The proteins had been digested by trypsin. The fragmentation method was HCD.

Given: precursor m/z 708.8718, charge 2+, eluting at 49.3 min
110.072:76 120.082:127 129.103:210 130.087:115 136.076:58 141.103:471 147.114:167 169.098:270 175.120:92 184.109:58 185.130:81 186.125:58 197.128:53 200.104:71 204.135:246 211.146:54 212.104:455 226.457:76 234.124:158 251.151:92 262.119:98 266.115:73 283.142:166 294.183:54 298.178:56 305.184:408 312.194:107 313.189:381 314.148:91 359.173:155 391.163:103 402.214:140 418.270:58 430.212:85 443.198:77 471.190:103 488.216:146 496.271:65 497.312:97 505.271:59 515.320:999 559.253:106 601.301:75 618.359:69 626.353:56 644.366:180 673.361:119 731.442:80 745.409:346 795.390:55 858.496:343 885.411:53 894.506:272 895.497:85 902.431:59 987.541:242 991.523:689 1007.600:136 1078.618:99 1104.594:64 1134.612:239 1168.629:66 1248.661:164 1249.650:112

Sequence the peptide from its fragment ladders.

Charge 2+ and m/z 708.8718 put the neutral mass of the precursor at 1415.729 Da.

y ions, from the C-terminus, starting at water plus a proton (19.018):
y1 147.114: +128.096 = K
y2 204.135: +57.021 = G
y3 305.184: +101.049 = T
y4 418.270: +113.086 = L/I
y5 515.320: +97.050 = P
y6 644.366: +129.046 = E
y7 745.409: +101.043 = T
y8 858.496: +113.087 = L/I
y9 987.541: +129.045 = E
y10 1134.612: +147.071 = F
y11 1248.661: +114.049 = N
Remainder from the last y ion to MH+: 168.08 = a gap that could be A + P

From the N-terminus, the b series, with one proton (1.007) as its origin:
b2 169.098: +168.091 = a gap that could be A + P
b3 283.142: +114.044 = N
b4 430.212: +147.070 = F
b5 559.253: +129.041 = E
b 902.431: +343.178 = a stretch that the mass alone does not identify

The steps fix {168.091}NFELTEPLTGK, where a mass stands for residues that they leave open. L is written for L/I.

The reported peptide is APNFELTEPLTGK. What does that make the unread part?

168.091: AP, 168.090 by calculation
Peptide mass: 1415.730 Da (calculated).

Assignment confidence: secure
Ion assignments:
- imm(F), 120.082
- y1-H2O, 129.103
- y1-NH3, 130.087
- a2, 141.103
- y1, 147.114
- b2, 169.098
- int(PN-CO), 184.109
- y2-H2O, 186.125
- y2, 204.135
- int(PL), 211.146
- int(PN), 212.104
- int(NF-CO), 234.124
- int(NF), 262.119
- b3-NH3, 266.115
- b3, 283.142
- int(PLT-H2O), 294.183
- y3, 305.184
- int(PLT), 312.194
- int(PNF), 359.173
- int(NFE), 391.163
- a4, 402.214
- y4, 418.270
- b4, 430.212
- int(PNFE), 488.216
- y5-H2O, 497.312
- y5, 515.320
- b5, 559.253
- int(PNFEL), 601.301
- y6-H2O, 626.353
- y6, 644.366
- y12(2+), 673.361
- y7, 745.409
- y8, 858.496
- b8-NH3, 885.411
- b8, 902.431
- y9, 987.541
- y10, 1134.612
- y11, 1248.661